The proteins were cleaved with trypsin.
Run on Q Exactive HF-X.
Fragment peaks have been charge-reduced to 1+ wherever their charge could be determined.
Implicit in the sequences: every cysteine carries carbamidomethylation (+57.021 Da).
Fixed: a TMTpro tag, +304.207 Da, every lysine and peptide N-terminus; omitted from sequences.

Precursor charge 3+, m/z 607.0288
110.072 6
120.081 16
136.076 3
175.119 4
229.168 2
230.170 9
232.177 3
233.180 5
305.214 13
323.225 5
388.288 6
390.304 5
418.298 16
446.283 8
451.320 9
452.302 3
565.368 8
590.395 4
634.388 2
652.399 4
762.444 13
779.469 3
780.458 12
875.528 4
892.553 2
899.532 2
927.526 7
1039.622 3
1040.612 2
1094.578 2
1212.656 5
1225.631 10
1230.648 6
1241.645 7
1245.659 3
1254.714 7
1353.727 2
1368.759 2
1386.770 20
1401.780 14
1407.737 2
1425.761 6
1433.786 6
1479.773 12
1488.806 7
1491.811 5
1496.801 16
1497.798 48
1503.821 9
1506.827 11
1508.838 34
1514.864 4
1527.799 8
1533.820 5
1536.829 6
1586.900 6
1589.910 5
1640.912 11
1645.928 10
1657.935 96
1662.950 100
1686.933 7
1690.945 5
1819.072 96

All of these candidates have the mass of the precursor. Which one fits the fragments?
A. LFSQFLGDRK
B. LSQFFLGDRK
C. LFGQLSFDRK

Choose A, LFSQFLGDRK. b and y ions matched to peaks: 14 for A, 11 for B and 7 for C.

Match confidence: 0.99
Ions assigned: immonium F = 120.081, cleaved tag = 305.214, a1 = 390.304, b1 = 418.298, y1 = 451.320, b2 = 565.368, y2-NH3 = 590.395, b3-H2O = 634.388, b3 = 652.399, b4-H2O = 762.444, y4 = 779.469, b4 = 780.458, y5-NH3 = 875.528, y5 = 892.553, a5 = 899.532, b5 = 927.526, y6 = 1039.622, b6 = 1040.612, b8 = 1212.656, y8 = 1254.714, b9 = 1368.759, y9 = 1401.780, parent = 1819.072